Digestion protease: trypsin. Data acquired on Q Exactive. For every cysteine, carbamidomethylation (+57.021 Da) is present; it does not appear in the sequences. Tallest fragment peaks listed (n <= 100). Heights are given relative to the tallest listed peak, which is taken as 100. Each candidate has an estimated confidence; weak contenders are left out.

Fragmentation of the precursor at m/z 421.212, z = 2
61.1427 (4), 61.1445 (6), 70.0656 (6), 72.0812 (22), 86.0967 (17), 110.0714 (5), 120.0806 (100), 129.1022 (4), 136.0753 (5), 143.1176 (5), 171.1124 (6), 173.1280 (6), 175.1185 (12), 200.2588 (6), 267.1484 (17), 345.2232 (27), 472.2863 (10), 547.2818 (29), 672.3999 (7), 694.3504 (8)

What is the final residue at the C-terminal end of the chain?
R (arginine).

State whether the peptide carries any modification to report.
Nope.

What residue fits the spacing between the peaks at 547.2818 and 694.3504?
Taking the difference yields 147.0686, in agreement with phenylalanine (F), residue mass 147.0684.

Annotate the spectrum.
imm L/I: 86.0967
imm F: 120.0806
GI-CO internal: 143.1176
GI internal: 171.1124
y1+: 175.1185
a2+: 267.1484
y3+: 345.2232
y5+: 547.2818
y6+: 694.3504

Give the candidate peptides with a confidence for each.
FFSDGIR (confidence 98%)

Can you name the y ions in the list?
y1, y3, y5 and y6.

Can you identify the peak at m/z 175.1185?
You are looking at y1+ at m/z 175.1185, which corresponds to the last residue (R), charge 1+.

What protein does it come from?
Inosine-5'-monophosphate dehydrogenase 2 (IMPDH2, Q3SWY3), residues 401 to 407.

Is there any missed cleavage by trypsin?
Count: 0.